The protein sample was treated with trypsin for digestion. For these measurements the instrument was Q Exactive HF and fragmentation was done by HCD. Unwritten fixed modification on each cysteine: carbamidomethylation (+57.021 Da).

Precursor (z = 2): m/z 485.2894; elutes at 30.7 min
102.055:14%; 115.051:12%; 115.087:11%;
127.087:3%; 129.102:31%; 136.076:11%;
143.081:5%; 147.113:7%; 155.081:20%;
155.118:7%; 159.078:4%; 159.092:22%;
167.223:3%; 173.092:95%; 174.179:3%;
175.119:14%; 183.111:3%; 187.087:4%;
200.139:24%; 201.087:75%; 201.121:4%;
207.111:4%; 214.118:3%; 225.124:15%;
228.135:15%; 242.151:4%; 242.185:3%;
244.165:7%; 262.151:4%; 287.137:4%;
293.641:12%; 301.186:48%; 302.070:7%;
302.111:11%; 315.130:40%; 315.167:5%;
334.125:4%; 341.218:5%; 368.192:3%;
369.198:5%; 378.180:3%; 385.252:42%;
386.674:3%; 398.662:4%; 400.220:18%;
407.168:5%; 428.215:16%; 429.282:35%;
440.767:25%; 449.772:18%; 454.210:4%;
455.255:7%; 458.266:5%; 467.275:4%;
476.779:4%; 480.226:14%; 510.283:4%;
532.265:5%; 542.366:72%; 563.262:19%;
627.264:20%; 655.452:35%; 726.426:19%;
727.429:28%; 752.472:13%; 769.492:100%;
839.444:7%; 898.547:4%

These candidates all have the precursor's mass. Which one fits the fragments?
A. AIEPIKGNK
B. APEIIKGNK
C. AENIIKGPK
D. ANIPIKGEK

C fits best.

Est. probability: 0.99
Peaks accounted for: [(102.055, "imm. E"), (127.087, "internal GP-CO"), (129.102, "y1-H2O"), (147.113, "y1"), (155.081, "internal GP"), (173.092, "a2"), (200.139, "internal NI-CO"), (201.087, "b2"), (228.135, "internal NI"), (242.185, "internal IK"), (244.165, "y2"), (287.137, "a3"), (301.186, "y3"), (315.130, "b3"), (341.218, "internal NII"), (385.252, "y7^2"), (400.220, "a4"), (428.215, "b4"), (429.282, "y4"), (440.767, "y8-H2O^2"), (449.772, "y8^2"), (476.779, "prec-NH3^2"), (542.366, "y5"), (655.452, "y6"), (752.472, "y7-NH3"), (769.492, "y7")]